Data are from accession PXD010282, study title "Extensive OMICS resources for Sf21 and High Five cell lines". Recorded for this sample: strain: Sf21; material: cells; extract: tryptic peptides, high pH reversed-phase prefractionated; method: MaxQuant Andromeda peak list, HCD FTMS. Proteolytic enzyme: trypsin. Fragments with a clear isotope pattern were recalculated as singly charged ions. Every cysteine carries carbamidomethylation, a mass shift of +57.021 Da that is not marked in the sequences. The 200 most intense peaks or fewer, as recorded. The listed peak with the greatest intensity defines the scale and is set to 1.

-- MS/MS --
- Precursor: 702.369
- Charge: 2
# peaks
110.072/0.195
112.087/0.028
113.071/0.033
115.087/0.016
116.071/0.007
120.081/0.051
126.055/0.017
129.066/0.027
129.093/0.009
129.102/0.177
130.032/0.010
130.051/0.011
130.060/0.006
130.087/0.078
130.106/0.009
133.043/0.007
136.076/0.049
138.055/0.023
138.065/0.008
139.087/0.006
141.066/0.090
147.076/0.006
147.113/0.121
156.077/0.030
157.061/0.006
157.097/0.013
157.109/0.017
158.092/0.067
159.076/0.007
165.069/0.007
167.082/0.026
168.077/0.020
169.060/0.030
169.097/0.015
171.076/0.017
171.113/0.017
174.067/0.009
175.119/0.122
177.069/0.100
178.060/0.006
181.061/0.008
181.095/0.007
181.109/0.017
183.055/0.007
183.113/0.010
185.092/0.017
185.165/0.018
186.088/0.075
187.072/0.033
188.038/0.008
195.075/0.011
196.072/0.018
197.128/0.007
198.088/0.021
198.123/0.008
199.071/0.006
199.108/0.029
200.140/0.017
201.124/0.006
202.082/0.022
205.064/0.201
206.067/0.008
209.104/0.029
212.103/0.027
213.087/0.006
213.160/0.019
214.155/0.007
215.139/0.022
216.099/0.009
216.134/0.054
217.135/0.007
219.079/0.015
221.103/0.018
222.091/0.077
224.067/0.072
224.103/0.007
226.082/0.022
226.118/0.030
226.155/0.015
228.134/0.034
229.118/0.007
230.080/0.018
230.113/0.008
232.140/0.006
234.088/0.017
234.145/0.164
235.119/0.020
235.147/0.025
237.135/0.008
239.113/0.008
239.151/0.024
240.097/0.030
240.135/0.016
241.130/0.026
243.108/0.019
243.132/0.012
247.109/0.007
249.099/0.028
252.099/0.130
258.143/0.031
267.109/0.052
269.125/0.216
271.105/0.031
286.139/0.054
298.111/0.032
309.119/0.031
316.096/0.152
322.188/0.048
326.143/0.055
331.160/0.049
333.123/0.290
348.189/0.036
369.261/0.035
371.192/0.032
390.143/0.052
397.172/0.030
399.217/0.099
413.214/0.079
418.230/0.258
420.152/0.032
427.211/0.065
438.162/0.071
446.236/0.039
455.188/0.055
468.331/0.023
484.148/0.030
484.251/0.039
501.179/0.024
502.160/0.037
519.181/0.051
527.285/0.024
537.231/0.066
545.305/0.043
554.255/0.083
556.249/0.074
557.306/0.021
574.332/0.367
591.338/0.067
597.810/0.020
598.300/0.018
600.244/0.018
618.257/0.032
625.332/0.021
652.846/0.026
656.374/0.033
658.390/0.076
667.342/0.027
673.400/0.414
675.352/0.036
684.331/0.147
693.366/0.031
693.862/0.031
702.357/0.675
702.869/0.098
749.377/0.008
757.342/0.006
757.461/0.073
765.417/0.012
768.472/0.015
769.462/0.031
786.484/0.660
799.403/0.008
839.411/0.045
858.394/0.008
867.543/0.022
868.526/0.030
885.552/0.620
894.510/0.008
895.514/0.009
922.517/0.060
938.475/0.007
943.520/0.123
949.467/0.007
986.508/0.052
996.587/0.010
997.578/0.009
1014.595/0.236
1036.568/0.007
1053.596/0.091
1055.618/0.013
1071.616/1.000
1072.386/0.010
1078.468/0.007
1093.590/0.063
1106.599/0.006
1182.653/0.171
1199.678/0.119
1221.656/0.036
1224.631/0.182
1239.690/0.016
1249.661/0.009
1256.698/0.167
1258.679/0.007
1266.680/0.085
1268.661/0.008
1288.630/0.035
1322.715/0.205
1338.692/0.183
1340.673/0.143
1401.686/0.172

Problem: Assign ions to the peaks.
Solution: 112.087: immonium R-NH3; 129.102: y1-H2O; 130.087: y1-NH3; 141.066: b2-CH4SO; 147.113: y1; 157.097: internal PS-CO; 158.092: internal GQ-CO; 159.076: internal GE-CO; 167.082: internal PS-H2O; 169.060: internal GE-H2O; 177.069: a2; 185.092: internal PS; 185.165: internal VI-CO; 186.088: internal GQ; 187.072: internal GE; 201.124: internal EV-CO; 205.064: b2; 206.067: b2 iso1; 213.160: internal VI; 216.134: y2-H2O; 229.118: internal EV; 234.145: y2; 235.147: y2 iso1; 243.108: internal GQG; 269.125: b3-CH4SO; 286.139: internal GEV; 316.096: b3-NH3; 326.143: b4-CH4SO; 333.123: b3; 369.261: internal IVR; 390.143: b4; 418.230: y4; 455.188: b5-CH4SO; 468.331: internal VIVR; 501.179: b5-H2O; 502.160: b5-NH3; 554.255: b6-CH4SO; 557.306: y5-NH3; 574.332: y5; 591.338: y11-H2O²⁺; 600.244: b6-H2O; 618.257: b6; 656.374: y6-NH3; 667.342: b7-CH4SO; 673.400: y6; 693.366: parent-H2O²⁺; 693.862: parent-H2O²⁺ iso1; 768.472: y7-H2O; 769.462: y7-NH3; 786.484: y7; 867.543: y8-H2O; 868.526: y8-NH3; 885.552: y8; 922.517: b9-CH4SO; 986.508: b9; 996.587: y9-H2O; 1014.595: y9; 1053.596: y10-H2O; 1071.616: y10; 1106.599: b11-CH4SO; 1182.653: y11-NH3; 1199.678: y11; 1256.698: y12

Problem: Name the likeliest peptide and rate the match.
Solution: M(ox)GQGEVIVRPSSK (99%)

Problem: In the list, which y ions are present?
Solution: y1, y2, y4, y5, y6, y7, y8, y9, y10, y11 and y12.